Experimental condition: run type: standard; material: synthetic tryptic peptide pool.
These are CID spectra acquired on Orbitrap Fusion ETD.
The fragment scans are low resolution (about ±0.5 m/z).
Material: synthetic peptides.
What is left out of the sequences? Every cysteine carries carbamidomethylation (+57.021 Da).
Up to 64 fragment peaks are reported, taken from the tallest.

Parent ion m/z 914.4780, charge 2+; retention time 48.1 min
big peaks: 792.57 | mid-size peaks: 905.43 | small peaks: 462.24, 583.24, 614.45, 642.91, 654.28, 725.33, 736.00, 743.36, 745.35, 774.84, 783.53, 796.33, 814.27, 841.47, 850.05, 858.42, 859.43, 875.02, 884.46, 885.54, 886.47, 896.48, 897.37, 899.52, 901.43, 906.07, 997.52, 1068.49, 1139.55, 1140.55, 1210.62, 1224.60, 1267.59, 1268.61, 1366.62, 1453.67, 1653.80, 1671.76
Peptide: EDLWGAAALPWRSLSR (0.99)
PTMs: none | Calculated monoisotopic mass: 1826.9428 Da | Precursor mass error: -0.7 ppm | Matched intensity: 81% | Neutral mass: 1826.941 Da
Peak annotations: 792.57 [y14^2] | 905.43 [precursor-H2O^2] | 884.46 [y7-NH3] | 850.05 [y15^2] | 1267.59 [y12-NH3] | 783.53 [y14-H2O^2] | 1139.55 [y10-NH3] | 997.52 [y8-NH3] | 1068.49 [y9-NH3] | 885.54 [y7-NH3 iso1] | 736.00 [y13^2] | 901.43 [y7] | 1653.80 [b15] | 642.91 [y12^2] | 814.27 [b8] | 1268.61 [y12-NH3 iso1] | 462.24 [y4] | 1366.62 [b12] | 1140.55 [y10-NH3 iso1]